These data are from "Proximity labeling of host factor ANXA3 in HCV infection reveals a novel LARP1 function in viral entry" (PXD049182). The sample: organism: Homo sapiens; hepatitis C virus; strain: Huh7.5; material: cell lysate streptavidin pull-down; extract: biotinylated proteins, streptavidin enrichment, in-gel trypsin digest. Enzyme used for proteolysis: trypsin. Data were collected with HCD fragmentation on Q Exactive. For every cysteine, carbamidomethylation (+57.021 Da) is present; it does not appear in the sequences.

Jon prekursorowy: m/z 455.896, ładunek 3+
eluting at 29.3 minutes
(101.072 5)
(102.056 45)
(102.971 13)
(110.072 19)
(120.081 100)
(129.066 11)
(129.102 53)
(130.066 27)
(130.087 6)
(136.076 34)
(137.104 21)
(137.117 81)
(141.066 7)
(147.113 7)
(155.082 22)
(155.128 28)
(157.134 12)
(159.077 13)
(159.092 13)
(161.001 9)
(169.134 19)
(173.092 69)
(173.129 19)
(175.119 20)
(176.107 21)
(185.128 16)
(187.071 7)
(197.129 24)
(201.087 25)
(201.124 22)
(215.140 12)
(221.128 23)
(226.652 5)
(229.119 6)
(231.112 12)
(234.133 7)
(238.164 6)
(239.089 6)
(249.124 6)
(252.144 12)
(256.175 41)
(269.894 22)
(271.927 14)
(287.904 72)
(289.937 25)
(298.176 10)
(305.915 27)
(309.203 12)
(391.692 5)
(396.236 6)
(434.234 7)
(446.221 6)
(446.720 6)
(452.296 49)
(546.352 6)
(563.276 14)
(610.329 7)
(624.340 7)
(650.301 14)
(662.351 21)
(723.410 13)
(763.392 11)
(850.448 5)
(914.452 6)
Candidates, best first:
- AEDK(+8)EWM(ox)PVTK(+8) (90%)
- AEDK(+8)EW(ox)MPVTK(+8) (10%)
Monoisotopic mass: 1364.6617 Da
Bonds covered: 5 of 10
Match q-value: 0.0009
Protein match: Small ribosomal subunit protein uS5 (RPS2, P15880)
Residues: 55-65
Residues whose order the peaks leave open: A1-E2, D3-K4, E5-M7, P8-V9
Ion assignments for the first candidate: 155.128 y1, 256.175 y2, 452.296 y4, 226.652 y4 2+, 914.452 y7, 201.087 b2, 137.117 y1-H2O, 238.164 y2-H2O, 173.092 a2, 102.056 imm E, 159.092 imm W